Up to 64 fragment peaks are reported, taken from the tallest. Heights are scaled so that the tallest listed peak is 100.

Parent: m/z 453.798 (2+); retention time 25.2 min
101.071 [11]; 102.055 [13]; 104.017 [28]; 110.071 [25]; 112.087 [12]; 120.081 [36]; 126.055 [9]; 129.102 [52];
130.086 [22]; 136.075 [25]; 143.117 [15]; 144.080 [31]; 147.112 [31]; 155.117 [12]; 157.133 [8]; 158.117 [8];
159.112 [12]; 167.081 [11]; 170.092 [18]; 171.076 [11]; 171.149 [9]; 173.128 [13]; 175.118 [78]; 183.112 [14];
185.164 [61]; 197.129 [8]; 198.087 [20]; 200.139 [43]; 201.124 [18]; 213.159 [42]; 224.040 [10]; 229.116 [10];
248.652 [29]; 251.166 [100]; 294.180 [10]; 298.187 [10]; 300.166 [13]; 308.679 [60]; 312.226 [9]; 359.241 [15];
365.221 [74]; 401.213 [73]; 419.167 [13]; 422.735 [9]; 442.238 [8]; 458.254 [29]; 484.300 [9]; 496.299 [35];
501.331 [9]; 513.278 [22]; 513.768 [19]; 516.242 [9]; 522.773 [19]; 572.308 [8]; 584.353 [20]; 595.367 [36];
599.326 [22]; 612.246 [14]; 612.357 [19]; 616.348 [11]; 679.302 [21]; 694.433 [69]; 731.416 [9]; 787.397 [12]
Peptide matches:
1. VIVVHALR: 0.99
Calculated monoisotopic mass: 905.5811 Da
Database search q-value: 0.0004
Explained peaks:
101.071 [11] ?; 102.055 [13] ?; 104.017 [28] ?; 110.071 [25] imm(H); 112.087 [12] imm(R-NH3); 120.081 [36] ?; 126.055 [9] ?; 129.102 [52] ?;
130.086 [22] ?; 136.075 [25] ?; 143.117 [15] ?; 144.080 [31] ?; 147.112 [31] ?; 155.117 [12] ?; 157.133 [8] ?; 158.117 [8] ?;
159.112 [12] ?; 167.081 [11] ?; 170.092 [18] ?; 171.076 [11] ?; 171.149 [9] ?; 173.128 [13] ?; 175.118 [78] y1; 183.112 [14] ?;
185.164 [61] a2; 197.129 [8] ?; 198.087 [20] ?; 200.139 [43] ?; 201.124 [18] ?; 213.159 [42] b2; 224.040 [10] ?; 229.116 [10] ?;
248.652 [29] y4++; 251.166 [100] ?; 294.180 [10] ?; 298.187 [10] y5++; 300.166 [13] ?; 308.679 [60] ?; 312.226 [9] b3; 359.241 [15] y3;
365.221 [74] ?; 401.213 [73] ?; 419.167 [13] ?; 422.735 [9] ?; 442.238 [8] ?; 458.254 [29] ?; 484.300 [9] ?; 496.299 [35] y4;
501.331 [9] ?; 513.278 [22] ?; 513.768 [19] ?; 516.242 [9] ?; 522.773 [19] ?; 572.308 [8] ?; 584.353 [20] ?; 595.367 [36] y5;
599.326 [22] ?; 612.246 [14] ?; 612.357 [19] ?; 616.348 [11] ?; 679.302 [21] ?; 694.433 [69] y6; 731.416 [9] ?; 787.397 [12] ?

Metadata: The digestion used trypsin. The spectra were recorded on Q Exactive HF.